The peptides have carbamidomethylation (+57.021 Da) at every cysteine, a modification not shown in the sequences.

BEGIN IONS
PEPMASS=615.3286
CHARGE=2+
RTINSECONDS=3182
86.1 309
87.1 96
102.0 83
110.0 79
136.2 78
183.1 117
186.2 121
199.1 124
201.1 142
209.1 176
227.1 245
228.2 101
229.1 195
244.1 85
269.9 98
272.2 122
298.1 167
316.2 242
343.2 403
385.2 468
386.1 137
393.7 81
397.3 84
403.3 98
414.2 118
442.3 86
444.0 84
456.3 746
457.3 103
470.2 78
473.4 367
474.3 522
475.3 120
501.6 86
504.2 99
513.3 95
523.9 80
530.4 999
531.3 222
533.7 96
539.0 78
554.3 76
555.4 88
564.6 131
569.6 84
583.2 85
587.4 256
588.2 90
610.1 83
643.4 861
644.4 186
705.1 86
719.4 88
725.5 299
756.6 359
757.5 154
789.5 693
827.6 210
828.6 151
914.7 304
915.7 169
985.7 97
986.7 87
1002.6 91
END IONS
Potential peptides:
#1 [Acetyl]-TTASAIIGPSGGR (firm, 99%)
Formula: C51H88N16O19; Calculated mass: 1228.6412 Da; Intensity explained: 58%; From protein: Bax inhibitor 1, related protein (TGME49_255895, S8F3E8); Taxon: Toxoplasma gondii; Precursor neutral mass: 1228.643 Da; Order taken from the database: T1-T2, P9-R13
What each peak is: 473.4 (y5) | 530.4 (y6) | 643.4 (y7) | 756.6 (y8) | 827.6 (y9) | 914.7 (y10) | 985.7 (y11) | 316.2 (b3) | 403.3 (b4) | 474.3 (b5) | 587.4 (b6) | 272.2 (y3-NH3) | 513.3 (y6-NH3) | 227.1 (b2-H2O) | 385.2 (b4-H2O) | 456.3 (b5-H2O) | 86.1 (immonium L/I) | 386.1 (b4-H2O isotope) | 457.3 (b5-H2O isotope) | 475.3 (b5 isotope) | 531.3 (y6 isotope) | 588.2 (b6 isotope) | 644.4 (y7 isotope) | 915.7 (y10 isotope)

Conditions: The specimen is from Toxoplasma gondii. Proteolysis was carried out with trypsin. Mass spectrometer used: Orbitrap Eclipse. Fragments were measured at unit resolution, so match them within 0.5 m/z.